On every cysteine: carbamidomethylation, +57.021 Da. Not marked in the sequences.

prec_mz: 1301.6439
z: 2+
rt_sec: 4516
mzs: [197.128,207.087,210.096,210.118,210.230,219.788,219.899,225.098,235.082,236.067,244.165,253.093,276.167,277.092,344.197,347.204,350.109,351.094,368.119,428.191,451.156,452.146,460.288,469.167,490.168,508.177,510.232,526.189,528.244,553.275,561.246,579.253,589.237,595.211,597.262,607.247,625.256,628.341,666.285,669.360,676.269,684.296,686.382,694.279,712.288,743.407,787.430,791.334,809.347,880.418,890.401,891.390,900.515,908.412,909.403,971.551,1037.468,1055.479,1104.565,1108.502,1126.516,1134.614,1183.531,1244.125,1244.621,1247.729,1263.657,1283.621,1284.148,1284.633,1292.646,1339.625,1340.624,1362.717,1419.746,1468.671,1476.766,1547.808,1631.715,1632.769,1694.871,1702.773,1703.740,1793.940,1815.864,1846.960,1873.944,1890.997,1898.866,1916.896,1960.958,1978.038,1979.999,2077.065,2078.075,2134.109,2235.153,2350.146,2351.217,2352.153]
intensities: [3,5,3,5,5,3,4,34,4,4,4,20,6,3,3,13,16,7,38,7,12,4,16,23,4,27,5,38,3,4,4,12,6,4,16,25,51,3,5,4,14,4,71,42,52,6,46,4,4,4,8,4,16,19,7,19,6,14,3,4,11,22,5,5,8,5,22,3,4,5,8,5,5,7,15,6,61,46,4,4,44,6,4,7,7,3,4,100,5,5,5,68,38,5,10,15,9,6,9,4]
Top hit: N[Deamidated]HDTGVSPVFAGGVEYAITPEIATR, 0.99
Mods: deamidation on N1 | Calculated monoisotopic mass: 2601.2711 Da | Mass error: +0.8 ppm | Matched intensity: 83% | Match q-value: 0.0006 | Order not fixed by the main ion series: P20-E21, T24-R25
Annotation: y_2 at 276.17; y_3 at 347.20; y_4 at 460.29; y_6 at 686.38; y_7 at 787.43; y_8 at 900.52; y_9 at 971.55; y_10 at 1134.61; y_11 at 1263.66; y_12 at 1362.72; y_13 at 1419.75; y_14 at 1476.77; y_15 at 1547.81; y_16 at 1694.87; y_17 at 1793.94; y_18 at 1891.00; y_19 at 1978.04; y_21 at 2134.11; y_22 at 2235.15; y_24++ at 1244.13; b_2 at 253.09; b_3 at 368.12; b_4 at 469.17; b_5 at 526.19; b_6 at 625.26; b_7 at 712.29; b_8 at 809.35; b_9 at 908.41; b_10 at 1055.48; b_11 at 1126.52; b_12 at 1183.53; b_14 at 1339.63; b_15 at 1468.67; b_17 at 1702.77; b_18 at 1815.86; b_19 at 1916.90; y_6-NH3 at 669.36; b_2-H2O at 235.08; b_2-NH3 at 236.07; b_3-H2O at 350.11; b_3-NH3 at 351.09; b_4-H2O at 451.16; b_5-H2O at 508.18; b_6-H2O at 607.25; b_7-H2O at 694.28; b_8-H2O at 791.33; b_9-H2O at 890.40; b_9-NH3 at 891.39; b_10-H2O at 1037.47; b_11-H2O at 1108.50; a_2 at 225.10; a_6 at 597.26; a_7 at 684.30; a_9 at 880.42; precursor-H2O++ at 1292.65; int PV at 197.13; int PVF at 344.20; y_24++ isotope at 1244.62; b_14 isotope at 1340.62

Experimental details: Sample organism: Escherichia coli. The proteins were cleaved with trypsin. Note that the data were acquired on Q Exactive with HCD fragmentation.